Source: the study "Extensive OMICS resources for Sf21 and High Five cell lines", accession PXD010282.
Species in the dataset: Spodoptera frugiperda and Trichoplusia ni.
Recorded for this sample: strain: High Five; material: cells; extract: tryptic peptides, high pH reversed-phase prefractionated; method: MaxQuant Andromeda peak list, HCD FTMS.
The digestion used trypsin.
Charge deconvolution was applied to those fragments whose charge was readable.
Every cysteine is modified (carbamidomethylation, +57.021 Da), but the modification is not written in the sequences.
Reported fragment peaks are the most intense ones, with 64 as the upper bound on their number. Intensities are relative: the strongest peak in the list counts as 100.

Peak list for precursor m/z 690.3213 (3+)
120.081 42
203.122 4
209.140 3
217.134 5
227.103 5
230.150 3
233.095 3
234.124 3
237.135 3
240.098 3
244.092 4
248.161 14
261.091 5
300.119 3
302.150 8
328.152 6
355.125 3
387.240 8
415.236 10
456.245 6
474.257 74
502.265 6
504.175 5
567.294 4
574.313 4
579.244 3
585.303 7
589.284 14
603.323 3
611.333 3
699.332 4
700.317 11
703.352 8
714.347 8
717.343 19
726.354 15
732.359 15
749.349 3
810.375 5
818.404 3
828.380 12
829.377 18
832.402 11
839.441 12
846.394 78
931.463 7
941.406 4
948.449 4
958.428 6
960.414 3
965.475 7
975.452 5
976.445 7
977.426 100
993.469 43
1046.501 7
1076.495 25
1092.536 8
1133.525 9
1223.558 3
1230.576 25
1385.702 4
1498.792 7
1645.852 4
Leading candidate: PFGLSTENFVMEQDPETK (firm, 99%)
Measured neutral mass: 2067.942 Da
Residues whose order the peaks leave open: P1-G3, T6-E7, M11-E12, P15-E16, T17-K18
Marked peaks: {"120.081": "imm. F", "217.134": "a2", "227.103": "PE internal", "230.150": "y2-H2O", "233.095": "ME-CO internal", "244.092": "EN internal", "248.161": "y2", "261.091": "ME internal", "302.150": "b3", "328.152": "PET internal", "387.240": "a4", "415.236": "b4", "456.245": "y4-H2O", "474.257": "y4", "502.265": "b5", "504.175": "MEQD internal", "585.303": "b6-H2O", "589.284": "y5", "699.332": "y6-H2O", "700.317": "y6-NH3", "714.347": "b7-H2O", "717.343": "y6", "732.359": "b7", "818.404": "a8", "829.377": "b8-NH3", "846.394": "b8", "965.475": "a9", "975.452": "b9-H2O", "976.445": "b9-NH3", "977.426": "y8", "993.469": "b9", "1076.495": "y9", "1092.536": "b10"}